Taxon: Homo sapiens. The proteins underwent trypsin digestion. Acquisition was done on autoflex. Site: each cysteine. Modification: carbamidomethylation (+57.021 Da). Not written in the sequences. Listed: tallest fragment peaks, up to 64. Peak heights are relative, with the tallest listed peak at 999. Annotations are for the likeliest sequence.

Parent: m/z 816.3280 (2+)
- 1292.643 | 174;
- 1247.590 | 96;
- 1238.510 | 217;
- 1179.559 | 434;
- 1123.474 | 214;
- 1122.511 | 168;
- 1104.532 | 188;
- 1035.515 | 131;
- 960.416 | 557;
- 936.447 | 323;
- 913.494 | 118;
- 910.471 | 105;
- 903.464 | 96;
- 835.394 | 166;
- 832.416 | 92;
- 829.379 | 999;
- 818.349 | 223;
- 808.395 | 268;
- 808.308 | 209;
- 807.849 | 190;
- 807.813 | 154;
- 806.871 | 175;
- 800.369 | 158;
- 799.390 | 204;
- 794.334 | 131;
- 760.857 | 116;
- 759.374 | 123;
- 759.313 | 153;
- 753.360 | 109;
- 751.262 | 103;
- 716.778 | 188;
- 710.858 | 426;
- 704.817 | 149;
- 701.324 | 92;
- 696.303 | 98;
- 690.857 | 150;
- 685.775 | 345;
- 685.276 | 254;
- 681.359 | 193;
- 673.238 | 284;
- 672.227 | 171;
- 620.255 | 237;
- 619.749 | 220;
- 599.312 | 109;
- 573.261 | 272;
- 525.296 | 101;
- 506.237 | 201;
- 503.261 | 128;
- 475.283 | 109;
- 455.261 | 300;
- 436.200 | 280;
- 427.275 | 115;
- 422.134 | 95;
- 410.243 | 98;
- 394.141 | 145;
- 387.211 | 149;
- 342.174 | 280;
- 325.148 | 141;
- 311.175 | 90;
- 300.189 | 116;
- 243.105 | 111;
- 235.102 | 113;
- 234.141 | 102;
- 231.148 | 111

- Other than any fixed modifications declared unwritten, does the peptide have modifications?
  Modifications to report: none.

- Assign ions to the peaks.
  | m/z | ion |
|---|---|
| 234.14 | y2 +SK |
| 436.20 | y4 +SD |
| 573.26 | y5 +H |
| 701.32 | y6 +Q |
| 829.38 | y8 +GA |
| 960.42 | y9 +M |
| 1123.47 | y10 +Y |
| 1238.51 | y11 +D |
| 619.75 | y11++ |
| 685.28 | y12++ +M |
| 394.14 | b3 +DFM |
| 672.23 | b5 +DY |
| 807.81 | precursor-NH3++ |
| 620.26 | y11++ iso1 |
| 685.78 | y12++ iso1 |
| 808.31 | precursor-NH3++ iso1 |

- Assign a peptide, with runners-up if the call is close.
  1. DFMDYMGAQHSDSK [secure, 99%]

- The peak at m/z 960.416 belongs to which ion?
  m/z 960.416 is labelled y9, which refers to the last 9 residues (MGAQHSDSK), charge 1+.